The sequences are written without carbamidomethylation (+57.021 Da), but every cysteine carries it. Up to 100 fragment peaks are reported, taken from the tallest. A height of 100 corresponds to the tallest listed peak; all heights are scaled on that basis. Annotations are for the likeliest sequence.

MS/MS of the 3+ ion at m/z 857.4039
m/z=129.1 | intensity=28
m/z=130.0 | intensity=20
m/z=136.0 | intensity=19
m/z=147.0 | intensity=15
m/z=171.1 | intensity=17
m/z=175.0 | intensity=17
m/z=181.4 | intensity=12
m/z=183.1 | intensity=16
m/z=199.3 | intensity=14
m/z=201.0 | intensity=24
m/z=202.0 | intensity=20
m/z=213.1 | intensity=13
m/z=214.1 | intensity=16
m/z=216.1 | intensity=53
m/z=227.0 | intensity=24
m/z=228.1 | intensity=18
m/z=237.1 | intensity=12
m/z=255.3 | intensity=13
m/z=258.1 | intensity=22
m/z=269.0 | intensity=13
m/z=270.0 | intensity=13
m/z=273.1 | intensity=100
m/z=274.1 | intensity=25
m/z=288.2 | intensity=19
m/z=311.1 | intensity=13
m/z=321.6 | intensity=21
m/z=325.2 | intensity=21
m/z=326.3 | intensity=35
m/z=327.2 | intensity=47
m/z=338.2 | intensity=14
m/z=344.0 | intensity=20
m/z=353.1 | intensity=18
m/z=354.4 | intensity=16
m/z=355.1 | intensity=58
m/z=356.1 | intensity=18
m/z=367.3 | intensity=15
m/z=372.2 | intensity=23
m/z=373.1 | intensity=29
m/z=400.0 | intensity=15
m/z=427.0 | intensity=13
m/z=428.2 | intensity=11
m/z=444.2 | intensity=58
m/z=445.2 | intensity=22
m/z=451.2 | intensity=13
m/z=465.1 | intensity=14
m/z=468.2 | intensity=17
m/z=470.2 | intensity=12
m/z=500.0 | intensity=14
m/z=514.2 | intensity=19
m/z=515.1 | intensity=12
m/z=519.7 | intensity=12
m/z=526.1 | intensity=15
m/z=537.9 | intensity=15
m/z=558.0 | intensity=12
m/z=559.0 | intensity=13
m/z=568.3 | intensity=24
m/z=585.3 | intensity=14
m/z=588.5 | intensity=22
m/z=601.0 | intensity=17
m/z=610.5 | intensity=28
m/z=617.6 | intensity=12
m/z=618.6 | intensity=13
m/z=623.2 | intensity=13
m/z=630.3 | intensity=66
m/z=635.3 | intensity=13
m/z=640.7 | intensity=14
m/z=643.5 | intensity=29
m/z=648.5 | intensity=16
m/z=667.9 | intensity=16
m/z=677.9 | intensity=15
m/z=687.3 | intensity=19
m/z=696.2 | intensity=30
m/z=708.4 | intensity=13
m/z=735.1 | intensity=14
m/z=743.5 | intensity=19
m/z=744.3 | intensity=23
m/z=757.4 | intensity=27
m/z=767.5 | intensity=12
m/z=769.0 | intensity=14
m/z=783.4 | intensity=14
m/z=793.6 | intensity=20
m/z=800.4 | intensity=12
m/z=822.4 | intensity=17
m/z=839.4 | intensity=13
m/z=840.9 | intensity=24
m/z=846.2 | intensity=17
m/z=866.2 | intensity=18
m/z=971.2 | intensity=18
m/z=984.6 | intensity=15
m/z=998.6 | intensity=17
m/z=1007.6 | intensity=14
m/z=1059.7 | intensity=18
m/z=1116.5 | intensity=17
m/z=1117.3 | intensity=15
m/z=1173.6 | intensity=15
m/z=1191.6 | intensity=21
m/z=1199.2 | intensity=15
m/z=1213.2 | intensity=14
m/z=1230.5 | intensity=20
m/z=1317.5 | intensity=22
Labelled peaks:
ion	m/z
y1 +R	175.0
y3 +PT	373.1
y4 +A	444.2
y6 +GE	630.3
y12	1116.5
y13 +G	1173.6
y14 +G	1230.5
y15 +S	1317.5
b2 +TN	216.1
b3 +G	273.1
b4 +V	372.2
b8	839.4
b21(2+)	971.2
b4-NH3	355.1
b5-H2O	451.2
b7-H2O	708.4
b8-NH3	822.4
b4-NH3 M+1	356.1
y4 M+1	445.2
Call: TNGVPEQIGLDESGGGGGSDLGEAPTR - 99%
Chemical formula: C104H168N32O44 | Monoisotopic mass: 2569.1892 Da | Matched intensity: 29% | Measured neutral mass: 2569.190 Da

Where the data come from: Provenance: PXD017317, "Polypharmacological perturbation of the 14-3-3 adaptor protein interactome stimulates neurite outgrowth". This sample is of Rattus norvegicus origin. Recorded for this sample: material: cortical neuron lysate; time: 7 days in vitro; extract: GST-14-3-3 epsilon pull-down. The protease used was trypsin. What were the spectra measured on? Orbitrap Fusion. The fragment scans are low resolution (about ±0.5 m/z).